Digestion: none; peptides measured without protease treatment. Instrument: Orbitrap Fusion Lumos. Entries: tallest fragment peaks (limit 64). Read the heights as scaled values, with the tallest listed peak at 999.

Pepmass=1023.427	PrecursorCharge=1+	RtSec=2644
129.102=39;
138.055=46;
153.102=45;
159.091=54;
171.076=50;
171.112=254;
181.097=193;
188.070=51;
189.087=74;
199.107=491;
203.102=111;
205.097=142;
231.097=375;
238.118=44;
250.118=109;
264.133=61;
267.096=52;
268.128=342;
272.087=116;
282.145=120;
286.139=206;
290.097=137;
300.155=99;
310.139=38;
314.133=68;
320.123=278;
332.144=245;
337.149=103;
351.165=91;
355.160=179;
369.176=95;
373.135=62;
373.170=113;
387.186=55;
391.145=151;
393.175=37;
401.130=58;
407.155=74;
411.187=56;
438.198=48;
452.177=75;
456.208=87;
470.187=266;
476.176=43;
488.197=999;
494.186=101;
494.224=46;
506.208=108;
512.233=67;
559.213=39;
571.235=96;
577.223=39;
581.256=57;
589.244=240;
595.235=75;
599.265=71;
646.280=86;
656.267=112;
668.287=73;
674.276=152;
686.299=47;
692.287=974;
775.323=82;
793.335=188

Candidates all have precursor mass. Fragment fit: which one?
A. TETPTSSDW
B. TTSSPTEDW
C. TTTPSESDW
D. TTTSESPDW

A
A count of matched b and y ions gives 9 for A, 3 for B, 4 for C and 3 for D.

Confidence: 99%
Peaks accounted for:
ion	m/z
Imm-W	159.091
a2	203.102
y1	205.097
b2	231.097
int. PTS-H2O	268.128
int. SSD-H2O	272.087
int. TPT-H2O	282.145
int. PTS	286.139
int. SSD	290.097
int. TPT	300.155
y2	320.123
b3	332.144
int. PTSS	373.170
int. TPTS	387.186
int. TSSD	391.145
y3	407.155
b4-H2O	411.187
y4-H2O	476.176
int. PTSSD	488.197
y4	494.186
b5-H2O	512.233
y5-H2O	577.223
y5	595.235
b6-H2O	599.265
y6-H2O	674.276
b7-H2O	686.299
y6	692.287
y7-H2O	775.323
y7	793.335